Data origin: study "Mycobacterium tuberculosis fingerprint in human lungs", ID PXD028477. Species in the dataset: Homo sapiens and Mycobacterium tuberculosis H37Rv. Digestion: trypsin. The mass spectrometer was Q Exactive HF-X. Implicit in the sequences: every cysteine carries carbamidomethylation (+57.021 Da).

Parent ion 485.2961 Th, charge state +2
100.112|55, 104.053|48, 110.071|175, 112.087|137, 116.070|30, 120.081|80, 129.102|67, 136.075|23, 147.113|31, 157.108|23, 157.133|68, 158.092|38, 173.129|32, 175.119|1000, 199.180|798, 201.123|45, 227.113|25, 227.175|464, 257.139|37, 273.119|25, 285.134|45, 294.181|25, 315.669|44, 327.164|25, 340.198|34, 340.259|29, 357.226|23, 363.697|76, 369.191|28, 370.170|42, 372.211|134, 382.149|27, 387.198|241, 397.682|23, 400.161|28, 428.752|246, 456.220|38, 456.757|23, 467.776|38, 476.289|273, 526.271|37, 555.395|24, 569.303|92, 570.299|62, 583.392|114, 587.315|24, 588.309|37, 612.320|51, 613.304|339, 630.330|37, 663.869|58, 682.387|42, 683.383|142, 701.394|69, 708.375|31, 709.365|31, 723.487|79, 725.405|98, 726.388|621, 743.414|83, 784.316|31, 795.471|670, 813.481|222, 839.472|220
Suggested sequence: LLLSRPDR - 98%
Theoretical neutral mass: 968.5767 Da
Cleavages seen: 5 of 7
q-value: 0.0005
From protein: Inter-alpha-trypsin inhibitor heavy chain H4 (ITIH4, Q3T052)
Residues: 821-828
Observed mass: 968.578 Da
Cleavage: one end was not made by the enzyme
Residues the ladder does not order: S4-R5, P6-D7
Ions assigned: 112.087: R-NH3 immonium | 157.108: y1-H2O | 158.092: y1-NH3 | 173.129: internal-LS-CO | 175.119: y1 | 199.180: a2 | 201.123: internal-LS | 227.175: b2 | 273.119: y2-NH3 | 315.669: y5^2+ | 340.259: b3 | 357.226: internal-LSR | 363.697: y6-NH3^2+ | 369.191: y3-H2O | 370.170: y3-NH3 | 372.211: y6^2+ | 387.198: y3 | 428.752: y7^2+ | 456.220: internal-SRPD | 476.289: prec-H2O^2+ | 526.271: y4-NH3 | 555.395: a5 | 583.392: b5 | 612.320: y5-H2O | 613.304: y5-NH3 | 630.330: y5 | 725.405: y6-H2O | 726.388: y6-NH3 | 743.414: y6 | 795.471: b7 | 839.472: y7-NH3